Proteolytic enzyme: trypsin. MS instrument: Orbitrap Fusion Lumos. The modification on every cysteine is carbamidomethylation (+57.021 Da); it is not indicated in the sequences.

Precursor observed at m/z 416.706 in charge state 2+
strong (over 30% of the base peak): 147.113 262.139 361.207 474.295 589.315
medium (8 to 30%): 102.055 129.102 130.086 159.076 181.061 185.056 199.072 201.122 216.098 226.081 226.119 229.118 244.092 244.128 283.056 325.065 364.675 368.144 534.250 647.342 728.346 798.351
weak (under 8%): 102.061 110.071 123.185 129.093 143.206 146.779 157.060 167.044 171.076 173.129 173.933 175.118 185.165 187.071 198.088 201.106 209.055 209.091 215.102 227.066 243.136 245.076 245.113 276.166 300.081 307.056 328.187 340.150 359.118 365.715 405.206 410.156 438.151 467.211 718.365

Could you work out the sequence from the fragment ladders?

The uncharged mass of the precursor at m/z 416.706 (2+) is 831.397 Da.

Reading from the C-terminal end, the y series starts at water plus a proton (19.018):
y1 147.113: +128.095 = K
y2 262.139: +115.026 = D
y3 361.207: +99.068 = V
y4 474.295: +113.088 = L/I
y5 589.315: +115.020 = D
y6 718.365: +129.050 = E
The whole peptide (MH+) lies 114.04 above the last y ion, matching N

The b series goes from the N-terminus, and its starting value is a proton (1.007):
b2 244.092: +243.085 = a gap that fits D + Q, or E + N, or G + W (order open)
b3 359.118: +115.026 = D

matched_peptide = NEDLVDK; calculated_mass = 831.397 Da. The mass differences alone cannot distinguish L from I.

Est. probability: 99%
Ions assigned: 262.139 is y2, 361.207 is y3, 147.113 is y1, 474.295 is y4, 589.315 is y5, 129.102 is y1-H2O, 130.086 is y1-NH3, 216.098 is a2, 229.118 is int DL, 102.055 is Imm-E, 201.122 is int DL-CO, 226.081 is b2-H2O, 244.128 is y2-H2O, 244.092 is b2, 718.365 is y6, 227.066 is b2-NH3, 328.187 is int DLV, 245.113 is y2-NH3, 359.118 is b3, 245.076 is int ED, 215.102 is int VD